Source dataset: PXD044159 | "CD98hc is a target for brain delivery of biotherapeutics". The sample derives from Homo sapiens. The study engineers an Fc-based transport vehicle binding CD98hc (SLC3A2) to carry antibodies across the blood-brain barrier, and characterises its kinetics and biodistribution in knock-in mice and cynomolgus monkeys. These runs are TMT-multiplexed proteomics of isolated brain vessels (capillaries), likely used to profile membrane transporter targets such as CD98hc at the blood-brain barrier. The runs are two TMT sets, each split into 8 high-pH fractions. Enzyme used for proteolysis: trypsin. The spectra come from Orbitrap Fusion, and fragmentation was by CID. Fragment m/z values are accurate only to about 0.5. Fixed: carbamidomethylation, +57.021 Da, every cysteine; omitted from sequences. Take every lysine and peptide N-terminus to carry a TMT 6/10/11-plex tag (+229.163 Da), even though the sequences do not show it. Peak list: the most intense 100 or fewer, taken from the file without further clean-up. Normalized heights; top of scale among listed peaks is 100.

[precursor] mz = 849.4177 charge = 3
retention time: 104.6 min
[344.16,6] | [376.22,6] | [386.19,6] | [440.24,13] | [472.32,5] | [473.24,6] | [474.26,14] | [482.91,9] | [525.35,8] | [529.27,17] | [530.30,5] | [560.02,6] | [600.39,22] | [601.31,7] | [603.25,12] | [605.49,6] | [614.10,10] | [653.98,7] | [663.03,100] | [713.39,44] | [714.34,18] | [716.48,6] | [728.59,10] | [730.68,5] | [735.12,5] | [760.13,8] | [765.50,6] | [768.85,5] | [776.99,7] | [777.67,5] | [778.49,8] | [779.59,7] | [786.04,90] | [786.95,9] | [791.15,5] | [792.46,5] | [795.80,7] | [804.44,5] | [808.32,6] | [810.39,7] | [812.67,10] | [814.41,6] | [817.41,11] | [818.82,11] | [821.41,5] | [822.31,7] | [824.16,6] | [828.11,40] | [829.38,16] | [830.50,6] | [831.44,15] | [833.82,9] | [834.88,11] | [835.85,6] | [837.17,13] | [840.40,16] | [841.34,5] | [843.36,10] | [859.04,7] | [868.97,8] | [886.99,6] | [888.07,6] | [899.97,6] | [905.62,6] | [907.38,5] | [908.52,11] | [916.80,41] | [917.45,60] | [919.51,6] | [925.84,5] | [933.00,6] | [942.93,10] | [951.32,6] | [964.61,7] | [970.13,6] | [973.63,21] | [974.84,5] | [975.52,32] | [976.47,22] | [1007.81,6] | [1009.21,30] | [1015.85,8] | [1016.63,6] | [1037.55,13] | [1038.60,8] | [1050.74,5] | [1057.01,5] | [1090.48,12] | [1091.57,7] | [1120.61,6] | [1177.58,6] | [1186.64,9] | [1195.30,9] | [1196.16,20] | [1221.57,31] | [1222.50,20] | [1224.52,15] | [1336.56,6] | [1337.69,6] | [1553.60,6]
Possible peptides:
#1 REHINLGCDMDFDIAGPSIR selected as M+1, low
Precursor neutral mass: 2545.231 Da (M+1 peak)
Explained peaks: 472.32 = y4, 529.27 = y5, 600.39 = y6, 713.39 = y7, 975.52 = y9, 1090.48 = y10, 1221.57 = y11, 1336.56 = y12, 1553.60 = y14, 833.82 = y15++, 1015.85 = y18++, 386.19 = b1, 765.50 = b4, 440.24 = b5++, 525.35 = b7++, 663.03 = b9++, 728.59 = b10++, 786.04 = b11++, 916.80 = b13++, 973.63 = b14++, 1009.21 = b15++, 1037.55 = b16++, 810.39 = y8-H2O, 843.36 = precursor-H2O+++, 530.30 = y5 13C, 601.31 = y6 13C, 714.34 = y7 13C, 976.47 = y9 13C, 1091.57 = y10 13C, 1222.50 = y11 13C, 1337.69 = y12 13C